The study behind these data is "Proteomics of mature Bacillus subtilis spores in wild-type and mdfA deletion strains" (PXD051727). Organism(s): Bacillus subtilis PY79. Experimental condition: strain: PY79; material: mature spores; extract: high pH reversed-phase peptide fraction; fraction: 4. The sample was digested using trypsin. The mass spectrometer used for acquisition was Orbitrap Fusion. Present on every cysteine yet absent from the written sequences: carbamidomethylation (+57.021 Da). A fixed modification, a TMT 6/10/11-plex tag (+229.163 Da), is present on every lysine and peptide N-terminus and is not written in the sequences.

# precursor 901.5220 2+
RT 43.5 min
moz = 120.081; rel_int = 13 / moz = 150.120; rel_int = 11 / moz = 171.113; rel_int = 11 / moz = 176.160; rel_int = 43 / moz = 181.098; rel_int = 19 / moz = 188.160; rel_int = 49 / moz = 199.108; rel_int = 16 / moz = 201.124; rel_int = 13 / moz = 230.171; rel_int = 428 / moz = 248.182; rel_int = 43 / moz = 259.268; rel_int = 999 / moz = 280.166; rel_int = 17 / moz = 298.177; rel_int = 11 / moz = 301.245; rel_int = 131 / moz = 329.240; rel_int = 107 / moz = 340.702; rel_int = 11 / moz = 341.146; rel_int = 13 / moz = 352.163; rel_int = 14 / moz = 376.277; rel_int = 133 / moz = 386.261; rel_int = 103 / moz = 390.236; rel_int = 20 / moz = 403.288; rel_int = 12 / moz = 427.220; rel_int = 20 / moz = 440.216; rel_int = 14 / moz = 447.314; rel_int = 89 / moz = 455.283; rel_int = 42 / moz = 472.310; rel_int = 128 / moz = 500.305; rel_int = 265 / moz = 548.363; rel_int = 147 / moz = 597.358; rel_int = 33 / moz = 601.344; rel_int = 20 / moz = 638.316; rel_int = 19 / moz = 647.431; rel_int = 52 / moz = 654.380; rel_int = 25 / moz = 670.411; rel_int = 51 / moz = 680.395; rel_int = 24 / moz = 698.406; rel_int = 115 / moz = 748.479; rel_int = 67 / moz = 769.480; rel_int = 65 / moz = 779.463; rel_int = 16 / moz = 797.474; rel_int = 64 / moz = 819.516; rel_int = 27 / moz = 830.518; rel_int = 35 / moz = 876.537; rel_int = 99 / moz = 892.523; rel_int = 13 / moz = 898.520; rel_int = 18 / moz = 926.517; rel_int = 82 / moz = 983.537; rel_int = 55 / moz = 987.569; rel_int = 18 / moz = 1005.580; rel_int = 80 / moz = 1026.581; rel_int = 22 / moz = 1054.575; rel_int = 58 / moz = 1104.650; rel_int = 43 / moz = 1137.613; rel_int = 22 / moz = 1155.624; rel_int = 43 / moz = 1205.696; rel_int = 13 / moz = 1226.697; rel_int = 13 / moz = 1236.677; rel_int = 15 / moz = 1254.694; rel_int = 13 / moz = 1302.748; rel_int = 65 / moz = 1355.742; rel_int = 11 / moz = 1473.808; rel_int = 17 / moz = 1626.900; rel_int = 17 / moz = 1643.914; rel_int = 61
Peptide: VGNPTVEGATVTAK
Conf.: firm, 99%
Alternative assignments: none
Modifications: only the fixed ones
Formula: C73[13C]8H138N18[15N]2O25
Monoisotopic mass: 1801.0351 Da
Matched intensity: 66%
Bond coverage: 13 of 13
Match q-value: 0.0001
Source protein: Large ribosomal subunit protein bL21 (rplU, P26908)
Species: Bacillus subtilis
What each peak is:
| m/z | ion |
|---|---|
| 230.17 | whole tag |
| 500.31 | b3+ |
| 548.36 | y3+ |
| 376.28 | y1+ |
| 301.25 | a1+ |
| 472.31 | a3+ |
| 698.41 | b5+ |
| 329.24 | b1+ |
| 386.26 | b2+ |
| 876.54 | y7+ |
| 447.31 | y2+ |
| 926.52 | b7+ |
| 1005.58 | y8+ |
| 748.48 | y5+ |
| 1302.75 | y11+ |
| 769.48 | a6+ |
| 797.47 | b6+ |
| 1054.58 | b9+ |
| 983.54 | b8+ |
| 647.43 | y4+ |
| 670.41 | a5+ |
| 1155.62 | b10+ |
| 1104.65 | y9+ |
| 597.36 | b4+ |
| 819.52 | y6+ |
| 680.40 | b5-H2O+ |
| 1137.61 | b10-H2O+ |
| 1026.58 | a9+ |
| 427.22 | int. PTVE |
| 181.10 | int. PT-H2O |
| 987.57 | y8-H2O+ |
| 898.52 | a7+ |
| 280.17 | int. PTV-H2O |
| 1473.81 | y13+ |
| 779.46 | b6-H2O+ |
| 199.11 | int. PT |
| 1236.68 | b11-H2O+ |
| 1205.70 | y10+ |
| 201.12 | int. TV |
| 1226.70 | a11+ |
| 1254.69 | b11+ |
| 892.52 | prec-H2O++ |
| 171.11 | int. PT-CO |
| 1355.74 | b12+ |
| 298.18 | int. PTV |